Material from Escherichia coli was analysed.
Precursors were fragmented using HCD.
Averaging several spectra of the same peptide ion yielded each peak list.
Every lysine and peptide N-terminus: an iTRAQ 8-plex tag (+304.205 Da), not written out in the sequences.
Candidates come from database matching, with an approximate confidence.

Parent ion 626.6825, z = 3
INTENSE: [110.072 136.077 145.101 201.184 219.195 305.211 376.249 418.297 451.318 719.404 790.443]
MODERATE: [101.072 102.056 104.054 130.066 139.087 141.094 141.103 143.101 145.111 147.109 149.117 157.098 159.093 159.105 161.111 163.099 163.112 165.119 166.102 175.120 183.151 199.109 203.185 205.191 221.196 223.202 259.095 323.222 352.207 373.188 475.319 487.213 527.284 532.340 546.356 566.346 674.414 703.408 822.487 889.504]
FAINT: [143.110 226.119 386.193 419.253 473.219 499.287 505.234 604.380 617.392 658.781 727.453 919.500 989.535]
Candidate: LWDAVTGQHDK
Assignment confidence: 0.99
Modifications: only the fixed ones
Molecular formula: C70[13C]14H132N22[15N]2O24
Calculated mass: 1877.0257 Da
Bonds covered: 8 of 10
From protein: Potassium binding protein Kbp (kbp, P0ADE6)
Position in protein: 14-24
Species: Escherichia coli
Residues the ladder does not order: T6-Q8
Matched peaks: 110.07 = immonium H, 451.32 = y1, 418.30 = b1, 305.21 = whole tag, 719.40 = b3, 790.44 = b4, 352.21 = y3(2+), 566.35 = y2, 101.07 = immonium Q, 703.41 = y3, 159.09 = immonium W, 889.50 = b5, 989.54 = y6, 604.38 = b2